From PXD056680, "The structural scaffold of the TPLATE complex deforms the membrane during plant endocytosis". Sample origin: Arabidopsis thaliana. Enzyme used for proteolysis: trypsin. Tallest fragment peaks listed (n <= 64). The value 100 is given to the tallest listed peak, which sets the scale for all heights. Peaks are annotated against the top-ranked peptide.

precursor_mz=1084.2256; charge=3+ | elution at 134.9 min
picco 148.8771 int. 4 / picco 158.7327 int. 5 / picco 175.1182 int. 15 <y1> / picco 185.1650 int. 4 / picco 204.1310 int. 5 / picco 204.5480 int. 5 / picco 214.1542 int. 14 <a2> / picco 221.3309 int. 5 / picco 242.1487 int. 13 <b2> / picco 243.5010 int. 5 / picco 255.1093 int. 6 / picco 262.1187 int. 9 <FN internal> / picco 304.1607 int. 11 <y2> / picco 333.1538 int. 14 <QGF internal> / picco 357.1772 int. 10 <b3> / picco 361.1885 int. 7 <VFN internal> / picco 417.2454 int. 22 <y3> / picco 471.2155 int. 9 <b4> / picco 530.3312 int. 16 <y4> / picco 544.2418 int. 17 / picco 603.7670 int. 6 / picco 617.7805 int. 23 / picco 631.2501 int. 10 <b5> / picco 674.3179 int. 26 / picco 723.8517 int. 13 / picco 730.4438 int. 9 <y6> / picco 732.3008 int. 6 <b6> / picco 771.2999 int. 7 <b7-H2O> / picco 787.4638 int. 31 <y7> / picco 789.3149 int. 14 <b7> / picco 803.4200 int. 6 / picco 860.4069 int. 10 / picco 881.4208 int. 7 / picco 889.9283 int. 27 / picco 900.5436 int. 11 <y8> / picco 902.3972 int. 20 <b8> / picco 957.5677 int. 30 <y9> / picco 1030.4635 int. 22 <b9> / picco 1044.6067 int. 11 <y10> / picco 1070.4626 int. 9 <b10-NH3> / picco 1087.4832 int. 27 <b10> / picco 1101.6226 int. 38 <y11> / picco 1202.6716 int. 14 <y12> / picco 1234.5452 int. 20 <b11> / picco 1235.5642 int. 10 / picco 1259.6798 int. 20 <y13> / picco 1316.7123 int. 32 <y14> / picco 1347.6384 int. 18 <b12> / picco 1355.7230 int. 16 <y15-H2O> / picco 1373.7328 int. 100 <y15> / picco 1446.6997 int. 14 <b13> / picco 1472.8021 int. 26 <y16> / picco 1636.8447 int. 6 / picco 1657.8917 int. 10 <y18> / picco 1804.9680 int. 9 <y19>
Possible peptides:
1) (+57.02)-LADNC(+57.02)TGLQGFLVFNAVGGGTGSGLGSLLLER, probability 0.55
2) something else, probability 0.45
Precursor neutral mass: 3249.655 Da